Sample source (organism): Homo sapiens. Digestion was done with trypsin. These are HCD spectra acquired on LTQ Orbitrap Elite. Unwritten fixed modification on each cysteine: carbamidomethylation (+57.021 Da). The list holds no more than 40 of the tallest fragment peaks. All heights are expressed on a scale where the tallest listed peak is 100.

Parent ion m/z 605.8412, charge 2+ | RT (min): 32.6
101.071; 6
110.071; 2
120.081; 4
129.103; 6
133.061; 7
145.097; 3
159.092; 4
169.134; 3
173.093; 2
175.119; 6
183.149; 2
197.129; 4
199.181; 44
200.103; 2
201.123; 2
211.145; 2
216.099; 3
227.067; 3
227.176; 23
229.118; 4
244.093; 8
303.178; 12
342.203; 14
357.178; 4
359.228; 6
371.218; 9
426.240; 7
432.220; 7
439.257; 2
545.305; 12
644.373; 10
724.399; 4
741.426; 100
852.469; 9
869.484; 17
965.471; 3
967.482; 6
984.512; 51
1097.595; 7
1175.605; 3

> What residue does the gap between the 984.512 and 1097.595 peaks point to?
A gap of 113.083 fits leucine or isoleucine (L/I), residue mass 113.084.

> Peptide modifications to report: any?
No, none to report.

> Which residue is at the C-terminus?
Arginine (R)

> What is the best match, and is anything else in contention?
LLDQPVLEQR
Posterior probability: 0.99

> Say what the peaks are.
  101.071 immonium Q
  169.134 int PV-CO
  175.119 y1
  197.129 int PV
  199.181 a2
  201.123 int LD-CO
  216.099 int DQ-CO
  227.176 b2
  229.118 int LD
  244.093 int DQ
  303.178 y2
  342.203 b3
  357.178 int LDQ
  371.218 y6++
  426.240 y7-H2O++
  432.220 y3
  439.257 int PVLE
  545.305 y4
  644.373 y5
  724.399 y6-NH3
  741.426 y6
  869.484 y7
  967.482 y8-NH3
  984.512 y8
  1097.595 y9

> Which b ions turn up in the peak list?
b2 and b3.

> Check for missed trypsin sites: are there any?
None were missed.

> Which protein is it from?
Ribosomal biogenesis protein LAS1L (LAS1L, Q9Y4W2), residues 675 to 684.

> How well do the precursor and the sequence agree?
We calculate m/z 605.8431, so the error is -3.2 ppm.